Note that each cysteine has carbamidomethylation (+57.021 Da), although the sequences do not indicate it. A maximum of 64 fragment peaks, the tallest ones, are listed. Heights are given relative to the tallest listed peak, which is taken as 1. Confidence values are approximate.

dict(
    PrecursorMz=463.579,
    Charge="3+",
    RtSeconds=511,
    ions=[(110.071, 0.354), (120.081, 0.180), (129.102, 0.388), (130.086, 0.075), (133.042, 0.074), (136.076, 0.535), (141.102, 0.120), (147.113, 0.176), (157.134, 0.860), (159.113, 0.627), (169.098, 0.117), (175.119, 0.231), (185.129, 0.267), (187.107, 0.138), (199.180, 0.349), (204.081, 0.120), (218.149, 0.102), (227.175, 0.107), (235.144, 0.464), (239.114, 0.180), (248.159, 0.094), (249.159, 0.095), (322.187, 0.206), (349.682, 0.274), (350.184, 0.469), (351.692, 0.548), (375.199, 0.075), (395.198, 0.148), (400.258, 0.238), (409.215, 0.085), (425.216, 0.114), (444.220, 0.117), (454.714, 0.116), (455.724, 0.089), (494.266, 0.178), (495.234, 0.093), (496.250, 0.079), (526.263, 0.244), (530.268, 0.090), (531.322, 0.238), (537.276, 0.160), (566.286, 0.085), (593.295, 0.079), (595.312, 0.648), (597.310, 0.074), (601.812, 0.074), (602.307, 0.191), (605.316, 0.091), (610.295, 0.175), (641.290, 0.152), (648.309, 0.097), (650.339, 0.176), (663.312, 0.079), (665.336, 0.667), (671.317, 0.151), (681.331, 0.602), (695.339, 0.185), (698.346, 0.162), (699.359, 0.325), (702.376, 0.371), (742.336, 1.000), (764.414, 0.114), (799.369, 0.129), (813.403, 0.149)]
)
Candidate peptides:
- SVTHANALTVM[Oxidation]TK 99%
PTMs: oxidation on M11 | Matched intensity: 28% | Backbone bonds with an ion: 10 of 12 | Order taken from the database: S1-V2, T3-H4
Assigned peaks: 110.071 -> H immonium | 129.102 -> y1-H2O | 130.086 -> y1-NH3 | 147.113 -> y1 | 159.113 -> a2 | 169.098 -> b2-H2O | 187.107 -> b2 | 248.159 -> y2 | 395.198 -> y3 | 425.216 -> b4 | 494.266 -> y4 | 496.250 -> b5 | 593.295 -> y11-NH3^2 | 595.312 -> y5 | 601.812 -> y11^2 | 610.295 -> b6 | 663.312 -> b7-H2O | 681.331 -> b7

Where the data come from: The sample derives from Scophthalmus maximus. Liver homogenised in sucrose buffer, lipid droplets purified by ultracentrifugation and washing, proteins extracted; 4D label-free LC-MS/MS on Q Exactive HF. Conditions of this sample: material: liver lipid droplets; time: 48 hours post-injection; treatment: PBS injection (control). Proteolysis was carried out with trypsin. Instrument used: Q Exactive HF. Fragmentation used: HCD.